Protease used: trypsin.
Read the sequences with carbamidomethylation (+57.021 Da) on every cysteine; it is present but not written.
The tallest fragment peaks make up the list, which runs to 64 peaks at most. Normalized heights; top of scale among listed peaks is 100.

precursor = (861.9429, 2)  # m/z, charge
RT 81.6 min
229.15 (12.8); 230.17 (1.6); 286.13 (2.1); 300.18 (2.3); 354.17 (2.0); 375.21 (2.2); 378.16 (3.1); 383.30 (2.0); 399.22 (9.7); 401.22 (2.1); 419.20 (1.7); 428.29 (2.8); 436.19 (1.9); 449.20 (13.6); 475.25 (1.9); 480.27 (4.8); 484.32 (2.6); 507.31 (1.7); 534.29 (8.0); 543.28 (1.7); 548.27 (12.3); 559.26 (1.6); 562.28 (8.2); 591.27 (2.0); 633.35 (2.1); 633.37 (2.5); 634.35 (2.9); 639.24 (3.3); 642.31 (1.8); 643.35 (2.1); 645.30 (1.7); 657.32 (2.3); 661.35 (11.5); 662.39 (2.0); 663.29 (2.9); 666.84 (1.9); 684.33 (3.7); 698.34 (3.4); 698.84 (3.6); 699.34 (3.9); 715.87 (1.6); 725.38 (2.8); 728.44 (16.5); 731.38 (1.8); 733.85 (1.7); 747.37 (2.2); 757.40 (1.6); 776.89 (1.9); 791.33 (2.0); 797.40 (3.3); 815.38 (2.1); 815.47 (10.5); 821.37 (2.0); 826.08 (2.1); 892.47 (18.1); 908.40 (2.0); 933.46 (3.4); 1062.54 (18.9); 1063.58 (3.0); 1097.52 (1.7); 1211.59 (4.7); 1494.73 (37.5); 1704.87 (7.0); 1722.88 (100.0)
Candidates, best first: {"IGLDYVSCSPFRVPI": "99%"}
Modifications: only the fixed ones
Molecular formula: C79H123N19O22S
Error: -5.7 ppm
Explained intensity: 66%
Backbone bonds with an ion: 9 of 14
Peak identities: 229.15 is y2; 484.32 is y4; 728.44 is y6; 815.47 is y7; 1062.54 is y9; 776.89 is y13 2+; 399.22 is b4; 562.28 is b5; 661.35 is b6; 908.40 is b8; 698.34 is b12 2+; 1494.73 is b13; 643.35 is b6-H2O; 534.29 is a5; 1722.88 is precursor; 286.13 is GLD internal; 449.20 is GLDY internal; 698.84 is b12 2+ isotope; 699.34 is b12 2+ 2nd isotope